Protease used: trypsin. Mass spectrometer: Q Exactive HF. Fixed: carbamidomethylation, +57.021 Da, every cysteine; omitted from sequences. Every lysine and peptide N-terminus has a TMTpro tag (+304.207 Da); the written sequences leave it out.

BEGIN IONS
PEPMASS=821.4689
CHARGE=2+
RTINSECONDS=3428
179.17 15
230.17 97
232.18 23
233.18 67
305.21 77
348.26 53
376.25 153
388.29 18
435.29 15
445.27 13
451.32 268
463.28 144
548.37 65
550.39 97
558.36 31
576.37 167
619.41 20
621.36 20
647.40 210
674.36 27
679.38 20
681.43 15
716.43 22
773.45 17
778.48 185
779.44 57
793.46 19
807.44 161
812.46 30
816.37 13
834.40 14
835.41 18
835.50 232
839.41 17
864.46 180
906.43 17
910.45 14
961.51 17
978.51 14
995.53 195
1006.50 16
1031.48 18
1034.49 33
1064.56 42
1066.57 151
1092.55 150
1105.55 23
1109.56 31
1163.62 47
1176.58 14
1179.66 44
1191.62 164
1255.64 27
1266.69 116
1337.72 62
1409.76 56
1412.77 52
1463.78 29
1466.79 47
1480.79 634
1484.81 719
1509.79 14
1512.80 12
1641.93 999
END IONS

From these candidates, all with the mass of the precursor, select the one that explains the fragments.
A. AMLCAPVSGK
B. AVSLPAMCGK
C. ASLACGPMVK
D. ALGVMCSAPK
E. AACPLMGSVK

Option: C; peptide: ASLACGPMVK. b and y ions that find a matching peak: 4 for A, 4 for B, 18 for C, 6 for D and 6 for E.

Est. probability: 99%
Annotated peaks:
precursor 1641.93
y1 451.32
y5 835.50
b4 647.40
y6 995.53
y4 778.48
b6 864.46
b3 576.37
b9 1191.62
b5 807.44
b1 376.25
y7 1066.57
b8 1092.55
b2 463.28
y9 1266.69
y2 550.39
whole tag 305.21
a3 548.37
a5 779.44
a1 348.26
a9 1163.62
y8 1179.66
a8 1064.56
b3-H2O 558.36
precursor-H2O(2+) 812.46
a4 619.41
b7 961.51
y3 681.43
a2 435.29
y6-NH3 978.51
b2-H2O 445.27